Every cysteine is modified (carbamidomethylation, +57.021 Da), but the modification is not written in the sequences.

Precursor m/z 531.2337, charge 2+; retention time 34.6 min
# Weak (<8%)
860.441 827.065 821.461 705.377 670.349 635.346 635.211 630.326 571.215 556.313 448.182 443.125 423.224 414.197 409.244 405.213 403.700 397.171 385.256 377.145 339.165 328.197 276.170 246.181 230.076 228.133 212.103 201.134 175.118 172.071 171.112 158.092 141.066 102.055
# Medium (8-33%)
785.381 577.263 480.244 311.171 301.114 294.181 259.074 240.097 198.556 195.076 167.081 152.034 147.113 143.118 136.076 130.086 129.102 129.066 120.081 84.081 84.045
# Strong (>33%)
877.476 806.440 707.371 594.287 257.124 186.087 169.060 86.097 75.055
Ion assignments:
* 84.045 = E-H2O immonium
* 84.081 = K-NH3 immonium
* 102.055 = a1
* 120.081 = F immonium
* 129.102 = y1-H2O
* 130.086 = y1-NH3
* 136.076 = Y immonium
* 147.113 = y1
* 246.181 = y2
* 259.074 = b2-H2O
* 409.244 = y3
* 556.313 = y4
* 635.211 = b5-H2O
* 670.349 = y5
* 785.381 = y6
ID: EM[Oxidation]DNFYVK (90%)
Modifications: oxidation on M2; Chemical formula: C47H68N10O16S; Theoretical neutral mass: 1060.4535 Da; Error: -0.7 ppm; Order taken from the database: E1-M2
Looks chimeric with: GQAVINGEFK [z=2] - b2 186.087, b3 257.124, y2 294.181, y3 423.224, y4 480.244, y5 594.287, y6 707.371, y7 806.440, y8 877.476

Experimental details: The specimen is from Schistosoma mansoni. Digestion: trypsin. Spectra from Q Exactive HF.